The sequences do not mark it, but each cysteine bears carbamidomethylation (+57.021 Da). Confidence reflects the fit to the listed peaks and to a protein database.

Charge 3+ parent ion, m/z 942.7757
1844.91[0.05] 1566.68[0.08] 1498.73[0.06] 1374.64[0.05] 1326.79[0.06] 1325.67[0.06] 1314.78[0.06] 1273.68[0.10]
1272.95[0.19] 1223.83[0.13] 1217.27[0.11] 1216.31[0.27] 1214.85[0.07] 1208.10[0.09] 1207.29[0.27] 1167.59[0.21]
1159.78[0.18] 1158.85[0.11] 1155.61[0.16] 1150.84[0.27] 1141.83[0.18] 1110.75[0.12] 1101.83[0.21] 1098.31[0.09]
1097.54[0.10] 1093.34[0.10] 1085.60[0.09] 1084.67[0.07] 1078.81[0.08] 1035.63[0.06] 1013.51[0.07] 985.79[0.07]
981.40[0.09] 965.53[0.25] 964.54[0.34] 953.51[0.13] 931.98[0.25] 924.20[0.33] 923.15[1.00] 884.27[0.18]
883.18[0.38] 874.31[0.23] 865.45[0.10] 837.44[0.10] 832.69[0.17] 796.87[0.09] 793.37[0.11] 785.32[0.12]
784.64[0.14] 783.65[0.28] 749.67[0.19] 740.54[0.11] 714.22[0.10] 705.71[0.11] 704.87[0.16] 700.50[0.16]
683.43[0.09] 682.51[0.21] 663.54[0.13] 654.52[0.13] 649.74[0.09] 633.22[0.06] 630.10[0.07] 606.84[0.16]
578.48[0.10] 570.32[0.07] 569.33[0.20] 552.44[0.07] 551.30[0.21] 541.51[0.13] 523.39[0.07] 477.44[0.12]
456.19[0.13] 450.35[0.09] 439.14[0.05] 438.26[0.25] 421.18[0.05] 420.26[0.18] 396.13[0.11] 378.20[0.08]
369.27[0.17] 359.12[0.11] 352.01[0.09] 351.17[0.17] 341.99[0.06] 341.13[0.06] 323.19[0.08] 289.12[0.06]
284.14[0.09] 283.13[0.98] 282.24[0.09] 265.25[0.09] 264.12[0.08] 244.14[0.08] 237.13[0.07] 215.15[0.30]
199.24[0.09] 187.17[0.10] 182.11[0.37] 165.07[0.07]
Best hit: RSNSSGNLHMAGLTAS(ph)PTPPSSSIITY
Estimated confidence: low, 45%
Other candidates: RSNSSGNLHMAGLT(ph)ASPTPPSSSIITY - low, 45%; RSNSSGNLHMAGLTASPT(ph)PPSSSIITY - very low, 5%
The peaks do not settle the modification site.
Species: Homo sapiens
Identified fragments for the leading candidate: 923.15 is b18-H2O^2 | 283.13 is y2 | 883.18 is b18-H3PO4^2 | 182.11 is y1 | 964.54 is y9 | 1207.29 is b24-H2O^2 | 1216.31 is b24^2 | 965.53 is y9 isotope | 749.67 is b15^2 | 1272.95 is b25^2 | 1159.78 is b23^2 | 832.69 is b17-H3PO4^2 or b16^2 | 704.87 is b14-H2O^2 | 606.84 is b12^2 | 1155.61 is b11 | 1223.83 is b25-H3PO4^2 | 663.54 is b13^2 | 953.51 is b9 | 477.44 is b9^2 | 1110.75 is b23-H3PO4^2 or y21-H2O^2 | 740.54 is b15-H2O^2 | 396.13 is y3 | 578.48 is b11^2 or y5-H2O | 714.22 is b14^2 | 1566.68 is b16-H3PO4 | 244.14 is b2 | 378.20 is y3-H2O | 1013.51 is y20-H3PO4^2 | 1084.67 is b10 | 1325.67 is b13 | 341.13 is b3-NH3 | 1326.79 is b13 isotope | 1844.91 is b18-H2O

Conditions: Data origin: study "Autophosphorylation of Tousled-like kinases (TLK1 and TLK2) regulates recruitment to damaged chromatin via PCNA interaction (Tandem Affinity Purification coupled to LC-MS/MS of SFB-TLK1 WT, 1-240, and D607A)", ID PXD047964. Taxon: Homo sapiens. Sample conditions: strain: HEK293T; material: cells; treatment: tandem affinity purification with SFB-TLK1 bait; extract: streptavidin and S-protein affinity purified complexes. Digestion of the proteins employed trypsin. The experiment used Orbitrap Fusion Lumos as its mass spectrometer. Fragments were measured at unit resolution, so match them within 0.5 m/z.